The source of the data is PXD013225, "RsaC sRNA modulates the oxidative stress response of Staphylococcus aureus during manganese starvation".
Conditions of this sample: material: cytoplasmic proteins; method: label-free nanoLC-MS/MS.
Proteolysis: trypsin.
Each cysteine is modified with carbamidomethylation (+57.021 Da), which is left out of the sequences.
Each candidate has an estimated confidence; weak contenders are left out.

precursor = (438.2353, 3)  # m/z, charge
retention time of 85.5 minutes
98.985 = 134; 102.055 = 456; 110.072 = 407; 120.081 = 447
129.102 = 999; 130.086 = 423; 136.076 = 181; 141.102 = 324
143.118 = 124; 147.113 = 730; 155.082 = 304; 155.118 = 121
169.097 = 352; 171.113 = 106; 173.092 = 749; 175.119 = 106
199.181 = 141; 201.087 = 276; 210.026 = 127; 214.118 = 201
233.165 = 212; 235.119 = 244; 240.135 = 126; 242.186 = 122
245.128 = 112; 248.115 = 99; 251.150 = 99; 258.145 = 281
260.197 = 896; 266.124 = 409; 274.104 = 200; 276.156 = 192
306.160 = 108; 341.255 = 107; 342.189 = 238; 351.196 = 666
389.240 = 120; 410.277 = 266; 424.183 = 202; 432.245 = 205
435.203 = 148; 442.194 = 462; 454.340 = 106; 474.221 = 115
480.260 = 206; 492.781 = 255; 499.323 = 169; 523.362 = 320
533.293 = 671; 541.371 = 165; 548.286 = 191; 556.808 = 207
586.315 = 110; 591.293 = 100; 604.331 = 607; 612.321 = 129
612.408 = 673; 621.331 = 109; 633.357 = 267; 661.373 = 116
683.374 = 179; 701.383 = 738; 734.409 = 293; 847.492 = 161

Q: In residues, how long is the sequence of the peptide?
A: Peptide length = 12 residues.

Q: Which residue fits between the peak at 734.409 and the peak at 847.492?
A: The separation is 113.083, consistent with leucine or isoleucine (L/I) at residue mass 113.084.

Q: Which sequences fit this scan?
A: AEGAHITPFIEK
Certainty: 0.99

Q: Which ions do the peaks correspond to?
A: 147.113: y1 | 276.156: y2 | 389.240: y3 | 633.357: y5 | 734.409: y6 | 847.492: y7 | 492.781: y8++ | 556.808: y10++ | 621.331: y11++ | 201.087: b2 | 129.102: y1-H2O | 130.086: y1-NH3 | 258.145: y2-H2O | 612.321: y11-H2O++ | 173.092: a2 | 266.124: int. GAH | 102.055: Imm-E | 110.072: Imm-H | 120.081: Imm-F
Likely also present: KVLISAPATGDLK, 3+, precursor 438.27. Ions: 260.197: y2 | 341.255: b3 | 432.245: y4 | 454.340: b4 | 533.293: y5 | 541.371: b5 | 604.331: y6 | 612.408: b6 | 701.383: y7